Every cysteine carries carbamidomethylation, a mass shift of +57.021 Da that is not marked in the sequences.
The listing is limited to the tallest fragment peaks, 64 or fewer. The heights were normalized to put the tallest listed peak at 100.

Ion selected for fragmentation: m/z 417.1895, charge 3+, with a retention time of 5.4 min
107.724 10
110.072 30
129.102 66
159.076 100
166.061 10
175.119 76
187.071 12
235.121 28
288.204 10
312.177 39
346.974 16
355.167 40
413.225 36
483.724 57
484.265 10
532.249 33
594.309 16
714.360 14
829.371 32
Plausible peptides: {"DAPHDTEATHR": "secure"}
Modified residues: none
Formula: C50H76N18O20
Calculated monoisotopic mass: 1248.5483 Da
Matched intensity: 80%
Cleavages seen: 8 of 10
Source protein: Cullin-2 (100114184, A0A7M7Q3V9)
Precursor neutral mass: 1248.547 Da
Annotation:
110.07 immonium H
159.08 a2
175.12 y1
187.07 b2
235.12 internal-PH
312.18 y2
355.17 y9 3+
413.23 y3
483.72 y8 2+
484.27 y4
532.25 y9 2+
714.36 y6
829.37 y7

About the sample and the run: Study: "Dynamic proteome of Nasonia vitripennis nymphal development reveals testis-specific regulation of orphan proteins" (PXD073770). This sample is of Nasonia vitripennis origin. Digestion was done with trypsin. Recorded on Q Exactive HF.